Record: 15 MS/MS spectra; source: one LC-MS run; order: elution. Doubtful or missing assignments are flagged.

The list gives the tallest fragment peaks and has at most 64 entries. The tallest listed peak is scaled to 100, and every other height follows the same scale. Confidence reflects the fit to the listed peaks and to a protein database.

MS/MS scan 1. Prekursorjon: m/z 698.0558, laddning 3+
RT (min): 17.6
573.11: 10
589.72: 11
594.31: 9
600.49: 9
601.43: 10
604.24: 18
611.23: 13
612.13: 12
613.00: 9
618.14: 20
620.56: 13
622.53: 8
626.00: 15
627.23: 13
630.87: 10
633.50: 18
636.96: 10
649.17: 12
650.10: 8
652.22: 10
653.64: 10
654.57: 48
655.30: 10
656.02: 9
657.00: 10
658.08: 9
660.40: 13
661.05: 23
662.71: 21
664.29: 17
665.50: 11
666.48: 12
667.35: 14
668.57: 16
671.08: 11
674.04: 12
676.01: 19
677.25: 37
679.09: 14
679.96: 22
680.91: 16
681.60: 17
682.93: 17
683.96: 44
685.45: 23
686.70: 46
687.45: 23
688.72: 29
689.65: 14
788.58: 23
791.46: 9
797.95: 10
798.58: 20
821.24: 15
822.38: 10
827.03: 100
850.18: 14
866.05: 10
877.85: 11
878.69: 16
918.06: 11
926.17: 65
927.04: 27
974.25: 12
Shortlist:
#1 IQAK(cam)PKPKPNQNLSEASGK 0.25
Observed mass: 2091.146 Da
Identified fragments: 926.17 is y(17) 2+, 685.45 is y(13) 2+, 797.95 is y(15) 2+, 866.05 is b(15) 2+, 636.96 is y(12) 2+

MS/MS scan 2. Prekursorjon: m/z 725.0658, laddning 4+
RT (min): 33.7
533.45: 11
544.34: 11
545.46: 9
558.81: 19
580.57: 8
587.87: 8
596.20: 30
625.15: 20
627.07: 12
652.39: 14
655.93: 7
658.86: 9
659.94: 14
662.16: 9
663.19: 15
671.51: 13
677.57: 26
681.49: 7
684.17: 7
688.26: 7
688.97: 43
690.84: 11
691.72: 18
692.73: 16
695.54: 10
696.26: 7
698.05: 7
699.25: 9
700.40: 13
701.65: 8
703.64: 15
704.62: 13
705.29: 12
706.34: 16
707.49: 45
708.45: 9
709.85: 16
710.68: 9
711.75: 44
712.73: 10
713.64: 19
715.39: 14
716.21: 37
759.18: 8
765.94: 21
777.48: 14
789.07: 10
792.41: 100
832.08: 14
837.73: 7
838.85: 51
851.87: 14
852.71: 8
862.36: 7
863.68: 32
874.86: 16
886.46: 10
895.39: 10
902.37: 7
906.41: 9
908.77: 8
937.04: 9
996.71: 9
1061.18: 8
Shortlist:
#1 KREDEEEEEGSIVN(deam)GSTTEDEEQTR 0.95
Bonds covered: 10 of 24
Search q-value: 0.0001
Protein's organism: Mus musculus
Observed mass: 2896.234 Da
Identified fragments: 716.21 is b(12) 2+, 765.94 is b(13) 2+, 659.94 is b(11) 2+, 851.87 is b(15) 2+, 777.48 is y(6), 533.45 is y(4), 895.39 is b(16) 2+, 996.71 is b(18) 2+, 662.16 is y(5), 906.41 is y(7), 587.87 is b(9) 2+, 1061.18 is b(19) 2+, 862.36 is y(16) 2+, 684.17 is y(12) 2+

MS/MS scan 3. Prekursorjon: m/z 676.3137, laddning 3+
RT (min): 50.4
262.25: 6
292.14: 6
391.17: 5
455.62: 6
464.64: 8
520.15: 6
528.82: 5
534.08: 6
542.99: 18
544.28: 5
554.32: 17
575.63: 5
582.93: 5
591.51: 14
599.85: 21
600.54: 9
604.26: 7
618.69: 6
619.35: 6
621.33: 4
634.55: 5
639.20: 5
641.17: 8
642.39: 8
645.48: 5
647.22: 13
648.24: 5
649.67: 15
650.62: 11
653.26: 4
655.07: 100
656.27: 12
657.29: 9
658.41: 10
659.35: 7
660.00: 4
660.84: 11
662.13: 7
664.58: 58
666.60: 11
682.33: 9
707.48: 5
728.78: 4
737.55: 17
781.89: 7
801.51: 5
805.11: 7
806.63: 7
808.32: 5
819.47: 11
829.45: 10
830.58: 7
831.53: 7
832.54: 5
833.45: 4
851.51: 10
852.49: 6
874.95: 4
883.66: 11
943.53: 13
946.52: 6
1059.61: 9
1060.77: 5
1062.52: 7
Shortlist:
#1 (cam)-RSDKYTFENFQYESR 0.40
#2 RSDK(cam)YTFENFQYESR 0.15
#3 RSD(cam)KYTFENFQYESR 0.15
Localization is not certain.
Observed mass: 2025.919 Da
Identified fragments (first sequence): 664.58 is b(10)-H2O 2+, 599.85 is b(9) 2+, 542.99 is b(8) 2+, 554.32 is y(4), 737.55 is b(11) 2+, 943.53 is y(7), 660.84 is y(10) 2+, 883.66 is b(13) 2+, 829.45 is y(6), 682.33 is y(5), 806.63 is y(12) 2+, 262.25 is y(2), 707.48 is b(5), 808.32 is b(6), 391.17 is y(3), 544.28 is b(4)

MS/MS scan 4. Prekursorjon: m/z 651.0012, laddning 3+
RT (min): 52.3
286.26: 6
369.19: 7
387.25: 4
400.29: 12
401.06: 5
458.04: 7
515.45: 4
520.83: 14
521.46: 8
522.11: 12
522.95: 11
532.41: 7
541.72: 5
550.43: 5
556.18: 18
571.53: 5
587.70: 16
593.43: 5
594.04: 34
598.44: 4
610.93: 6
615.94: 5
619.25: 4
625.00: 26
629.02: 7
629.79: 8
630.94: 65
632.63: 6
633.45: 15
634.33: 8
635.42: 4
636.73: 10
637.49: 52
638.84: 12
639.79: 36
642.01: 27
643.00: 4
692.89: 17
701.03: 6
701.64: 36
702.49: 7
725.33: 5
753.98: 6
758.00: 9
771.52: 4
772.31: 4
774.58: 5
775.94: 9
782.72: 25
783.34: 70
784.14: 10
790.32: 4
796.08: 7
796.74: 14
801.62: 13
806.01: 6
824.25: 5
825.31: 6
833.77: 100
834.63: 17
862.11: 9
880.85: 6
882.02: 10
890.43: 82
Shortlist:
#1 (carb)-ELTYQTEEDRKNILR 0.40
#2 (carb)-ELTYQTEEDRKNLLR 0.40
The I/L forms fit the peaks equally well.
Observed mass: 1949.982 Da
Identified fragments (first sequence): 833.77 is y(13) 2+, 890.43 is y(14) 2+, 783.34 is y(12) 2+, 637.49 is y(10) 2+, 701.64 is y(11) 2+, 594.04 is y(14) 3+, 556.18 is y(13) 3+, 400.29 is y(6) 2+, 775.94 is b(12) 2+, 369.19 is b(3)-H2O, 286.26 is b(2), 515.45 is y(4), 387.25 is b(3)

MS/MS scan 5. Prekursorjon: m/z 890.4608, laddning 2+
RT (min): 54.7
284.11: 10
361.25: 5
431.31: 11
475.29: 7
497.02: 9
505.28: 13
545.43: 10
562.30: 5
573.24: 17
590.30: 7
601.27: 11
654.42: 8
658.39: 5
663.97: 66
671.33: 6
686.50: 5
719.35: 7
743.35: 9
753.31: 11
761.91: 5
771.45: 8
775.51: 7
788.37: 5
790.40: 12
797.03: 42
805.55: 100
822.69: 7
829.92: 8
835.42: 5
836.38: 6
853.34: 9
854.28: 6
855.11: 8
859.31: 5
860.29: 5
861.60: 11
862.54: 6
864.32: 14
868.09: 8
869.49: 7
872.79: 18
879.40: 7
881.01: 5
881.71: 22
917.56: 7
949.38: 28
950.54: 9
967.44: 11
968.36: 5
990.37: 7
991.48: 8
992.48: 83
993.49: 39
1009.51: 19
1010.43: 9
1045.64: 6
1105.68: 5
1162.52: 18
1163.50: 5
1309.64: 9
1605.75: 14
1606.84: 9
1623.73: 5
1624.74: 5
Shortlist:
#1 GLPGEFGLP(ox)GPAGPRGER 0.75
Observed mass: 1778.907 Da
Identified fragments: 805.55 is y(16) 2+, 992.48 is y(10)-NH3, 663.97 is y(13) 2+, 993.49 is y(10)-NH3 isotope, 881.71 is prec-H2O 2+, 1009.51 is y(10), 1162.52 is y(12)-NH3, 573.24 is a(6), 1605.75 is b(17), 505.28 is y(10) 2+, 601.27 is b(6), 753.31 is b(8)-H2O, 1010.43 is y(10) isotope, 1606.84 is b(17) isotope, 743.35 is a(8), 1309.64 is y(13)-NH3, 991.48 is y(10)-H2O, 771.45 is b(8), 654.42 is y(6)-NH3, 719.35 is y(14)-H2O 2+, 879.40 is y(9)-NH3, 590.30 is y(12) 2+, 671.33 is y(6), 658.39 is b(7), 1163.50 is y(12)-NH3 isotope, 1105.68 is y(11)-NH3, 361.25 is y(3)

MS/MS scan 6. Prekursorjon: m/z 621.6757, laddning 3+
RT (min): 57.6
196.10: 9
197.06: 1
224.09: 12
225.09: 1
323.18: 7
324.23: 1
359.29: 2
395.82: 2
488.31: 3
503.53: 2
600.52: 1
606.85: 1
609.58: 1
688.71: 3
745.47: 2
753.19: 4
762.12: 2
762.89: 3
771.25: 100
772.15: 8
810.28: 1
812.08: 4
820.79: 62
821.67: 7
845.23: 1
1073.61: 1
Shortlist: unidentified
Observed mass: 1862.005 Da

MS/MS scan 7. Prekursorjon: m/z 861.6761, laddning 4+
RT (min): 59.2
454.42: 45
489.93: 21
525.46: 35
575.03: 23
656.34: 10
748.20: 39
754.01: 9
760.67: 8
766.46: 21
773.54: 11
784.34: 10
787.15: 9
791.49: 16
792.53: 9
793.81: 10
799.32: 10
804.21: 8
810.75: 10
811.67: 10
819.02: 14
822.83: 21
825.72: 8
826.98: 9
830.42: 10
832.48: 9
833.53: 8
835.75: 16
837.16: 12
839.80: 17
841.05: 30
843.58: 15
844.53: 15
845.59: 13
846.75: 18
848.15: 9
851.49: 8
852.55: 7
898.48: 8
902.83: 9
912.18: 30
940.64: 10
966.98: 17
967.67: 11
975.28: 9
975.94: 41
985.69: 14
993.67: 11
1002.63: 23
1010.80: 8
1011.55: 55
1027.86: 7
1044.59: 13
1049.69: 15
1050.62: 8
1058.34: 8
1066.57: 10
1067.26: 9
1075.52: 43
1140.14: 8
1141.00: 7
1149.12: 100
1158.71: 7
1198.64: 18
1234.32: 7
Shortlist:
#1 (cam)-RLLGPQNAAAVFQAQNSDVQDSPQHNPEQAR 0.25
Observed mass: 3442.675 Da
Identified fragments: 454.42 is b(8) 2+, 975.94 is y(17) 2+, 748.20 is b(14) 2+, 525.46 is b(10) 2+, 575.03 is b(11) 2+, 489.93 is b(9) 2+, 1049.69 is b(10), 799.32 is y(21) 3+, 851.49 is y(7), 1050.62 is b(10) isotope

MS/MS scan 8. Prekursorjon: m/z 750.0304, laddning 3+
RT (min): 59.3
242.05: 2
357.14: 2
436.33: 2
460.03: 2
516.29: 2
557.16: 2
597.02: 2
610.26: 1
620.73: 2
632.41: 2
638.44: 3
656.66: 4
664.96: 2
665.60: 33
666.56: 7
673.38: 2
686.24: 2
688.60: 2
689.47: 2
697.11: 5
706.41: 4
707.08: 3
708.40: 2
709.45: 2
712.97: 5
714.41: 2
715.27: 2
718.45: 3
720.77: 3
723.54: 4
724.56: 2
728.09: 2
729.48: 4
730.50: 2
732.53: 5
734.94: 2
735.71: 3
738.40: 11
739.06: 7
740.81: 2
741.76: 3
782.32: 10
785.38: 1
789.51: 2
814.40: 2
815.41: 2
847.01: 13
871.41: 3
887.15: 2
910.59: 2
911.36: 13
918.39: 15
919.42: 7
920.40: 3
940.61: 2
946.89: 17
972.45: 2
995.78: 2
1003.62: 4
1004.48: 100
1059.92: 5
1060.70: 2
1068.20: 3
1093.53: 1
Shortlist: no reliable match
Observed mass: 2247.069 Da

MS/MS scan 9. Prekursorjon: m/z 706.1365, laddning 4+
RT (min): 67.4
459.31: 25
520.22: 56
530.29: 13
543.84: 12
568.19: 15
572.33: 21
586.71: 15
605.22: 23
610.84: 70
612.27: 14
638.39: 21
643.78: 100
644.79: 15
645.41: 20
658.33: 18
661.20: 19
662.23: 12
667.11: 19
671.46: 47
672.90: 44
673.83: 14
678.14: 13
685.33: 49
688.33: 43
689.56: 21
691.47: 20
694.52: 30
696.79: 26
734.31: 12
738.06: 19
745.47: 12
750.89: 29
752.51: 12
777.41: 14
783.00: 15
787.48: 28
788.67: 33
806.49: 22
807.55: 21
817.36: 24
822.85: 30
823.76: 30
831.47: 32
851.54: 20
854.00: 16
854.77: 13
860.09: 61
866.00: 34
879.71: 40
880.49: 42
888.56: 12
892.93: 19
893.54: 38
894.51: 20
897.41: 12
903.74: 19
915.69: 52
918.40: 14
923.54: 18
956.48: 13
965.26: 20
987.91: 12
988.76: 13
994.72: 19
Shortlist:
#1 VK(cam)VGNEYVTKGQNVQQVSYAIGALAK 0.25
#2 (cam)-VKVGNEYVTKGQNVQQVSYAIGALAK 0.20
#3 VKVGNE(cam)YVTKGQNVQQVSYAIGALAK 0.15
#4 VKVGNEYVTK(cam)GQNVQQVSYAIGALAK 0.10
Localization is not certain.
Observed mass: 2820.517 Da
Identified fragments (first sequence): 643.78 is b(17) 3+ or y(7), 610.84 is b(16) 3+, 915.69 is b(16) 2+, 672.90 is b(18) 3+, 893.54 is y(9), 831.47 is b(23) 3+, 787.48 is b(14) 2+, 459.31 is y(5), 806.49 is y(8), 572.33 is y(6), 894.51 is y(9) isotope, 851.54 is b(15) 2+, 965.26 is b(17) 2+, 738.06 is b(13) 2+

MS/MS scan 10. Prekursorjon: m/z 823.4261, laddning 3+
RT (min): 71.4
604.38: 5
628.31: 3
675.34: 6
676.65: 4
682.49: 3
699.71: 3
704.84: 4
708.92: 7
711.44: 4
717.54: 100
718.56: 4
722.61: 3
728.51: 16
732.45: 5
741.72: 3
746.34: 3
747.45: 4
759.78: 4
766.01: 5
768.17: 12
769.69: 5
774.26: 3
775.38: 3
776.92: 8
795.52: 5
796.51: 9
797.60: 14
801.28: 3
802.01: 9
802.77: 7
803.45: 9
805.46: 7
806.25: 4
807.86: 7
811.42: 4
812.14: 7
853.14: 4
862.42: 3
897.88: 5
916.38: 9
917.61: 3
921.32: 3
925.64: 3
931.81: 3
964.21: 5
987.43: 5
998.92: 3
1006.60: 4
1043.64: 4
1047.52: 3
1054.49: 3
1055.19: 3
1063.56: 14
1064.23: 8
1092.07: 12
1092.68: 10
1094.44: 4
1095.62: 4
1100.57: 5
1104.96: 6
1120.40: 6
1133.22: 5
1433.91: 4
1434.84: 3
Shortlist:
#1 ATLPEADGERQSILAIQNE(cam)VEK 0.30
#2 ATLPEADGERQSILAIQNEVE(cam)K 0.05
Localization is not certain.
Observed mass: 2467.256 Da
Identified fragments (first sequence): 728.51 is y(19) 3+, 1092.07 is y(19) 2+, 803.45 is y(6), 916.38 is y(7), 776.92 is b(15) 2+, 675.34 is y(5), 987.43 is y(8), 1100.57 is y(9), 1043.64 is y(18) 2+, 1047.52 is b(19) 2+, 628.31 is b(12) 2+

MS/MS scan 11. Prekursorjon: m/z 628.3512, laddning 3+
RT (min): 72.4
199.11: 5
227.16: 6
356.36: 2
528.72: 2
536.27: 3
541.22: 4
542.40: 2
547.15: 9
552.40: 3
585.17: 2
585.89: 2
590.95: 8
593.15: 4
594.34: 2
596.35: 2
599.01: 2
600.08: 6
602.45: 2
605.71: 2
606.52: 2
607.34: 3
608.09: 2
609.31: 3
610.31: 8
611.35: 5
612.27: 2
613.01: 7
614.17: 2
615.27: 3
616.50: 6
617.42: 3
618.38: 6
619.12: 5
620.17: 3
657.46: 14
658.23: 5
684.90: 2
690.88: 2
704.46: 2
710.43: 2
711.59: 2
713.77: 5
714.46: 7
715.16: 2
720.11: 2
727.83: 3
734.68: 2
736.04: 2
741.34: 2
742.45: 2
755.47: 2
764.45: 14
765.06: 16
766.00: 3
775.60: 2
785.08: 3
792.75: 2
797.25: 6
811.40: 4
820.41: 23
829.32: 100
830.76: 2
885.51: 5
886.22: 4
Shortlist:
#1 LLETIDQLHLE(cam)FAKR 0.40
#2 LLETIDQLHLEFAK(cam)R 0.20
#3 LLETIDQLH(cam)LEFAKR 0.10
Localization is not certain.
Observed mass: 1882.032 Da
Identified fragments (first sequence): 829.32 is y(13) 2+, 820.41 is y(6), 657.46 is y(10) 2+, 764.45 is y(12) 2+, 547.15 is y(13)-H2O 3+, 600.08 is y(9) 2+, 227.16 is b(2), 199.11 is a(2), 885.51 is y(14) 2+, 552.40 is b(5)-H2O

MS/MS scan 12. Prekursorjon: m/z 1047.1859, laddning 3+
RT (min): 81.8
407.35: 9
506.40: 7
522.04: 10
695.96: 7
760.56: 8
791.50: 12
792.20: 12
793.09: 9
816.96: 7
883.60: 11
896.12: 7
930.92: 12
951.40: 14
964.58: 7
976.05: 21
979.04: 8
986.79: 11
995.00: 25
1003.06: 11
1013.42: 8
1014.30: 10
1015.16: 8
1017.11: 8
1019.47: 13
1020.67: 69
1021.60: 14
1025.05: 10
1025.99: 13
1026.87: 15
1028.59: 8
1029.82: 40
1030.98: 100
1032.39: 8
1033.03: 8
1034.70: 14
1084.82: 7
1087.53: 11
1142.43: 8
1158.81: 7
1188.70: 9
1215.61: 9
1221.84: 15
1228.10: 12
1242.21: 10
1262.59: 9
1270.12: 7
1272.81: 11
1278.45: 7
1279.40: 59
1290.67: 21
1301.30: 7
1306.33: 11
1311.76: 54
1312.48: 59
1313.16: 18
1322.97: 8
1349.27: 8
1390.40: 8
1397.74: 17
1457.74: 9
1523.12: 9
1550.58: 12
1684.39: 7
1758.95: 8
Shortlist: unidentified
Observed mass: 3138.536 Da

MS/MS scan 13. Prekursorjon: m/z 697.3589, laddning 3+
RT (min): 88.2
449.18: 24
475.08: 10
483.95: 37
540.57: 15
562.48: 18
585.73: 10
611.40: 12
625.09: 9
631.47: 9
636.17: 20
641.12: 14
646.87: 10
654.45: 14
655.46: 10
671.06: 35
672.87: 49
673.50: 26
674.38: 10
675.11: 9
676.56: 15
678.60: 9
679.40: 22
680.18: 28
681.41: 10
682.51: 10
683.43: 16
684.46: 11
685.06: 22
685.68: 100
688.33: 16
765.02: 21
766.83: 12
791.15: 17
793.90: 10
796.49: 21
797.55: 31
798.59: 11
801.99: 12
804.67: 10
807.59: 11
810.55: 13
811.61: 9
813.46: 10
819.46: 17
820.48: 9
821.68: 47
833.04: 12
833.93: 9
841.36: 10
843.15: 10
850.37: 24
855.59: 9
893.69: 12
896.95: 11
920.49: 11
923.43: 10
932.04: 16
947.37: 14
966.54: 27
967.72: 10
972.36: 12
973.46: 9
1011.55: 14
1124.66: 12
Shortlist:
#1 KNLQEEISDLTEQLGSTGK 0.99
Bonds covered: 7 of 18
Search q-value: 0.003
Protein's organism: Mus musculus
Observed mass: 2089.055 Da
Identified fragments: 821.68 is b(14) 2+, 449.18 is y(5), 765.02 is b(13) 2+, 562.48 is y(6), 819.46 is y(8), 893.69 is b(16) 2+, 920.49 is y(9), 585.73 is b(10) 2+, 675.11 is y(13) 2+, 855.59 is b(7), 820.48 is y(8) isotope

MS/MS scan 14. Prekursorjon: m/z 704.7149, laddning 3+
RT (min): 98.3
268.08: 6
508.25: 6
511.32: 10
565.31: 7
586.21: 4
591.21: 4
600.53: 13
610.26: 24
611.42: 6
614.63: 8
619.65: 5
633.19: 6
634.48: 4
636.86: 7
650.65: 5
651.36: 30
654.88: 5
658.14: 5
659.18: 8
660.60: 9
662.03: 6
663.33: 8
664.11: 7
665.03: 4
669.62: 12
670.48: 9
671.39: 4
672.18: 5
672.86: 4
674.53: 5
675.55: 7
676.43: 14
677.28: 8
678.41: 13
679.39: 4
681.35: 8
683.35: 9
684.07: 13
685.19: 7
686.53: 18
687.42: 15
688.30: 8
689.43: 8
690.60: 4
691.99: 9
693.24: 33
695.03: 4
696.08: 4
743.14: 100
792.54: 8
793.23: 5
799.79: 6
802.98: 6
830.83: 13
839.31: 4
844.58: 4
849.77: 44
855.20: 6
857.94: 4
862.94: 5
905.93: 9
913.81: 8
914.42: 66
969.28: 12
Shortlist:
#1 E(cam)VENVAITALEGLKGDLAGR 0.15
#2 (cam)-EVENVAITALEGLKGDLAGR 0.15
#3 EVE(cam)NVAITALEGLKGDLAGR 0.05
Localization is not certain.
Observed mass: 2111.123 Da
Identified fragments (first sequence): 743.14 is y(15) 2+, 914.42 is y(18) 2+, 849.77 is y(17) 2+, 651.36 is y(13) 2+, 610.26 is b(5)-H2O, 600.53 is y(12) 2+, 511.32 is b(4)-H2O, 681.35 is b(6)-H2O, 792.54 is y(16) 2+, 611.42 is b(5)-H2O isotope, 508.25 is y(10) 2+

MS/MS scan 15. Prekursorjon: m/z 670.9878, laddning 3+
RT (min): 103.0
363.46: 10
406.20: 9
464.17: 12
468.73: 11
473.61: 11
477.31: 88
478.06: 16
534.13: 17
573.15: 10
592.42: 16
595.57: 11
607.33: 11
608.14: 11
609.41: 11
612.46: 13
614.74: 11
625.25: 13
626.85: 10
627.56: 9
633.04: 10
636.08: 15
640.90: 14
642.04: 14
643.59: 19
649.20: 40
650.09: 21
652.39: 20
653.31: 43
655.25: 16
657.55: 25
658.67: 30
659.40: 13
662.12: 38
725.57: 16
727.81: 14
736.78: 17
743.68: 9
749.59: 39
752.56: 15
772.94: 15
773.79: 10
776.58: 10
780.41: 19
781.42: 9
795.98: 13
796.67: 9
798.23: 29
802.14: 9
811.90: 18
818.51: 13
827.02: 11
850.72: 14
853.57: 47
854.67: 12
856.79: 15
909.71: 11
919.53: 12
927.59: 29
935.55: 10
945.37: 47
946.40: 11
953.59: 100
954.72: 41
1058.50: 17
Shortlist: unassigned
Observed mass: 2009.942 Da

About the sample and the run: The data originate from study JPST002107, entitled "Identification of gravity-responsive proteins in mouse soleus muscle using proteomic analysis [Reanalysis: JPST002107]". The sample comes from Mus musculus. Recorded for this sample: strain: C57BL/6J; material: soleus muscle; treatment: hypergravity. Proteins were subjected to digestion with trypsin. The mass spectrometer was LTQ Orbitrap Elite. Fragment tolerance: 0.5 m/z.